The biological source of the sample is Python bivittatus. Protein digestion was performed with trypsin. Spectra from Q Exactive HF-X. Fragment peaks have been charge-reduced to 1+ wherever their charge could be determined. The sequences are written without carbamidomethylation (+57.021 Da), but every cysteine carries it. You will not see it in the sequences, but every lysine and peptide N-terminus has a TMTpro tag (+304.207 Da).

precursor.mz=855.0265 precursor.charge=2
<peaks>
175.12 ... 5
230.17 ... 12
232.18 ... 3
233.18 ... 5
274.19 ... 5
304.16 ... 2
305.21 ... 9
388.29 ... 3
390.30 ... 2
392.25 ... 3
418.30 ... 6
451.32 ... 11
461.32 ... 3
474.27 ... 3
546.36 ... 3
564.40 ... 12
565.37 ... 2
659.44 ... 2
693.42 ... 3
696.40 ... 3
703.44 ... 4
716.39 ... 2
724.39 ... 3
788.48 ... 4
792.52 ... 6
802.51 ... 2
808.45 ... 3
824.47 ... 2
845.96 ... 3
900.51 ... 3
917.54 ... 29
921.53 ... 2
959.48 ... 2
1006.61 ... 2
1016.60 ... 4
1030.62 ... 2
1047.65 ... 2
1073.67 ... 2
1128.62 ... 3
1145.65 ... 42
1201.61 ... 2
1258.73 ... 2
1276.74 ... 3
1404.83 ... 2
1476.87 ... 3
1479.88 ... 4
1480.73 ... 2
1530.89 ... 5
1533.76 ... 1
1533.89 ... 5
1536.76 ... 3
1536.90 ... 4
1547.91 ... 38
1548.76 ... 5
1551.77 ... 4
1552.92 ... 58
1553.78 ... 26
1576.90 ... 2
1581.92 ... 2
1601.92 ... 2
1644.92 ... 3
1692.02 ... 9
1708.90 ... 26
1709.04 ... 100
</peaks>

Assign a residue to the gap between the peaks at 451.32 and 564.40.
Spacing 113.08 -> leucine or isoleucine (L/I), residue mass 113.08.

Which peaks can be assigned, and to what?
305.21: cleaved tag, 451.32: y1, 461.32: b1, 564.40: y2, 703.44: b3, 792.52: y4, 802.51: b4, 900.51: b5-NH3, 917.54: b5, 1006.61: y6, 1030.62: b6, 1128.62: b7-NH3, 1145.65: b7, 1258.73: b8, 1709.04: p

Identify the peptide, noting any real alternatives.
RLEVDIDIK (confidence 99%)

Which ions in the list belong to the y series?
y1, y2, y4 and y6.

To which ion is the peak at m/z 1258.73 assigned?
The ion at m/z 1258.73 is b8, corresponding to the first 8 residues (RLEVDIDI), charge 1+.

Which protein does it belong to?
Fibrinogen alpha chain (FGA, A0A9F3QUU7), residues 168 to 176.

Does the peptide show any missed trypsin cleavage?
1 altogether: after R1.